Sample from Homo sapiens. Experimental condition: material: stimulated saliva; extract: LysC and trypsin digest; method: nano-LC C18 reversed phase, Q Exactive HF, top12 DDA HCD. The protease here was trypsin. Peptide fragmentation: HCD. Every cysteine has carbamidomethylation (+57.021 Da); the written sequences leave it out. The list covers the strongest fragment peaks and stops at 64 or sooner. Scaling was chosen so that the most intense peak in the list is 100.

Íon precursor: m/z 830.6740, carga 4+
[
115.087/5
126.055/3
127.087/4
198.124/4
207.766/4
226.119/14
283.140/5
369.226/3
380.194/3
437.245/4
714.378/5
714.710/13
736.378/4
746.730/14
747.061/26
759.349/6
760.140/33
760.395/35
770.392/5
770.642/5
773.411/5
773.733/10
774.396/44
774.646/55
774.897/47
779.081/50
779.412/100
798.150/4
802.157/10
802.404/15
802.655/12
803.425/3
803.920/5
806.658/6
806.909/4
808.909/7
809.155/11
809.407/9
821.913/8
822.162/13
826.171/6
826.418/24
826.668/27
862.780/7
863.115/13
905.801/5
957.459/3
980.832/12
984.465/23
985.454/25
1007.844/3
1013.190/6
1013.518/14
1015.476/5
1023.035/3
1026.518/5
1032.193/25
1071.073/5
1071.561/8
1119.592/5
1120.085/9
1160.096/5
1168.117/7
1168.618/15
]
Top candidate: PQGPPQQGGHPPPPQGRPQ[Deamidated]GPPQQGGHPRPPR (less likely); else PQGPPQQGGHPPPPQGRPQGPPQQ[Deamidated]GGHPRPPR (less likely); else PQGPPQQGGHPPPPQGRPQGPPQ[Deamidated]QGGHPRPPR (less likely); else PQGPPQQGGHPPPPQ[Deamidated]GRPQGPPQQGGHPRPPR (less likely)
The fragments leave the site open.
Taxon: Homo sapiens; Precursor neutral mass: 3318.667 Da
What each peak is for the first candidate: a2 at 198.12; b2 at 226.12; b3 at 283.14; y3 at 369.23; b4 at 380.19; y8^2 at 437.25; y20^3 at 714.71; y21^3 at 747.06; y29^4 at 760.14; y29^4 M+1 at 760.40; y30^4 at 774.40; y30^4 M+1 at 774.65; y30^4 M+2 at 774.90; y22^3 at 779.41; y15^2 at 803.92; precursor-18^4 at 826.17; precursor-17^4 at 826.42; precursor-17^4 M+1 at 826.67; y25^3 at 863.12; y26^3 at 905.80; y28^3 at 980.83; b10 at 984.47; y29^3 at 1013.19; y29^3 M+1 at 1013.52; y19^2 at 1023.04; y30^3 at 1032.19; y20^2 at 1071.56; y21^2 at 1120.09; y22-17^2 at 1160.10; y22^2 at 1168.62